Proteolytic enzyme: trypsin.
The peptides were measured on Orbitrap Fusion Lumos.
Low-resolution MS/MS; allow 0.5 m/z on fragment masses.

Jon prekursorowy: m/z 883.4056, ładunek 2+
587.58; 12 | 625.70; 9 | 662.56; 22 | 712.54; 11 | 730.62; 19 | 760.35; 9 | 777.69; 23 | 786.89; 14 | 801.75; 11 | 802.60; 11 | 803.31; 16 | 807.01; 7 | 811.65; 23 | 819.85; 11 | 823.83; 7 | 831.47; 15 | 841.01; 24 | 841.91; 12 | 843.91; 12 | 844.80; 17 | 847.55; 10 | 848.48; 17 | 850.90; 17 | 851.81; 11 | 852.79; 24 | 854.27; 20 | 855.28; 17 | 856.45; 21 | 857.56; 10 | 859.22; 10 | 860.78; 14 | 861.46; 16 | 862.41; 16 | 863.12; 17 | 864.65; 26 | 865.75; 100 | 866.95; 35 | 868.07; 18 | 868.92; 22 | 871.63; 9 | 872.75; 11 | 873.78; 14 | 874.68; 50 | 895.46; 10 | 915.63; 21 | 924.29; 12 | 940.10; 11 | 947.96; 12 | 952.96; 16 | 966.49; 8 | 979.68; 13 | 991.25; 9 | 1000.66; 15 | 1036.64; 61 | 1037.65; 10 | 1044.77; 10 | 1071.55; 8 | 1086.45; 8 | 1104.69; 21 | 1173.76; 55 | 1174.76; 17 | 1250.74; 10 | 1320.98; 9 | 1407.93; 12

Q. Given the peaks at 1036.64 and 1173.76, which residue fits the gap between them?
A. gap=137.12; residue=histidine (H); residue mass=137.06

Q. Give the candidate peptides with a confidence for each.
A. GSTLSFHGSDDTSEAVR
Certainty: confident, 99%

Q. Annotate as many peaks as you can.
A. 587.58 [y11++], 662.56 [y6], 712.54 [b7-H2O], 730.62 [b7], 777.69 [y7], 811.65 [y15++], 979.68 [y9], 1036.64 [y10], 1037.65 [y10 M+1], 1104.69 [b11], 1173.76 [y11], 1174.76 [y11 M+1], 1407.93 [y13]

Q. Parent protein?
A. Dirigent protein (SELMODRAFT_124022, D8SSK3), residues 108 to 124; it is shared, with other genes numbering 1.